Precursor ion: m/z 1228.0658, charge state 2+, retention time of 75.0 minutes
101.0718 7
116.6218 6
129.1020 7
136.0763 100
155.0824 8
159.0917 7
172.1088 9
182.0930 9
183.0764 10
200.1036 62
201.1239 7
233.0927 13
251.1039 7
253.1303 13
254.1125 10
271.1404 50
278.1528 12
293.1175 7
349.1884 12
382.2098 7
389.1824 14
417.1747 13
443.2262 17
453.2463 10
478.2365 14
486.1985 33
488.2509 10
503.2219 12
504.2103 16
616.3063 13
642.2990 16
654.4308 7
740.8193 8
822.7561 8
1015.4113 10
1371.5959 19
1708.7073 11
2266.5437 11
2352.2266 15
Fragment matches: 101.0718 is a1, 129.1020 is y1-H2O, 136.0763 is imm(Y), 172.1088 is a2, 182.0930 is b2-H2O, 183.0764 is b2-NH3, 200.1036 is b2, 201.1239 is int SL, 233.0927 is int YS-H2O, 251.1039 is int YS, 253.1303 is b3-H2O, 254.1125 is b3-NH3, 271.1404 is b3, 278.1528 is y2, 349.1884 is y3, 417.1747 is b4-NH3, 478.2365 is y4, 503.2219 is b5-H2O, 504.2103 is b5-NH3, 616.3063 is b6-H2O, 1015.4113 is y8, 1371.5959 is y11, 1708.7073 is y14
First choice: QAAYSLISSYLENNEMYEAMK (90%)
Modifications: none
Calculated mass: 2454.1083 Da
Error: +3.6 ppm
Bonds covered: 8 of 20
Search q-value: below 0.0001
From protein: Band 7 domain-containing protein (FUT82_07710, A0A0B7H018)
Protein positions: 150-170
Precursor neutral mass: 2454.117 Da
Stretches of unproven order: Q1-A2, Y4-I7, S8-Y10, L11-N13, N14-Y17, M20-K21

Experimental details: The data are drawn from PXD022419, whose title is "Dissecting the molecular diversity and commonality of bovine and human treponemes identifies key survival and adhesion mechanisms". Experimental condition: material: cell pellet. The peptides result from digestion with trypsin. Note that the instrument was Q Exactive.